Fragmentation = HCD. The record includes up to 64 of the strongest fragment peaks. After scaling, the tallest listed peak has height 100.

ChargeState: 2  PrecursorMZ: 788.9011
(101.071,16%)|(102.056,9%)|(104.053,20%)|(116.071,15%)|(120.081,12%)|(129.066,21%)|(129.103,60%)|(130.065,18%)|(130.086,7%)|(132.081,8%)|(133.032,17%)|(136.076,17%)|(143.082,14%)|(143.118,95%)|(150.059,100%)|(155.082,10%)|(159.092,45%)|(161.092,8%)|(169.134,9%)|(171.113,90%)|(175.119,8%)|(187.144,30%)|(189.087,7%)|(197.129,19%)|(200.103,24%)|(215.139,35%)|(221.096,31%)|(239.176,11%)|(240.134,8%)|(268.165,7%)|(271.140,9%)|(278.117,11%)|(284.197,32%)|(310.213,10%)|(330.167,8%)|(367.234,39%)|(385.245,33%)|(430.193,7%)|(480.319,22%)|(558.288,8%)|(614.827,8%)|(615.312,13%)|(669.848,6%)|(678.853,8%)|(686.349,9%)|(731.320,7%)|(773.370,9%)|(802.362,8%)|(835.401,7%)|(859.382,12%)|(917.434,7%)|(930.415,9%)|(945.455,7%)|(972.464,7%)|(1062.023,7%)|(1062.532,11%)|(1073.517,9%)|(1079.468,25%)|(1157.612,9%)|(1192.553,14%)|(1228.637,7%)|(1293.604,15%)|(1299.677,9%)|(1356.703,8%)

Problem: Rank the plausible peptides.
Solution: AVLTIDEKGTEAAGAM [confident, 99%]

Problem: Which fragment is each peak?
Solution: 101.071: int(AG-CO); 102.056: imm(E); 104.053: imm(M); 129.066: int(AG); 143.082: int(AA); 143.118: a2; 150.059: y1; 171.113: b2; 187.144: int(LT-CO); 197.129: int(LT-H2O); 200.103: int(AAG); 215.139: int(LT); 221.096: y2; 271.140: int(AAGA); 278.117: y3; 284.197: b3; 330.167: int(TID); 367.234: b4-H2O; 385.245: b4; 430.193: int(DEKG); 480.319: b5-H2O; 614.827: b12++; 669.848: b14-H2O++; 678.853: b14++; 835.401: y9; 1079.468: y11; 1157.612: b11; 1192.553: y12; 1228.637: b12; 1293.604: y13; 1299.677: b13; 1356.703: b14

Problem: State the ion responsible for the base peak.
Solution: Identity of m/z 150.059: y1 - the last residue (M), charge 1+.

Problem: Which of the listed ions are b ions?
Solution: b2, b3, b4, b11, b12, b13 and b14.

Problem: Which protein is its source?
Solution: Alpha-1-antitrypsin (SERPINA1, P01009), residues 360 to 375.

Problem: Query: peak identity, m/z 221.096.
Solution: m/z 221.096 = y2; the last 2 residues (AM), charge 1+.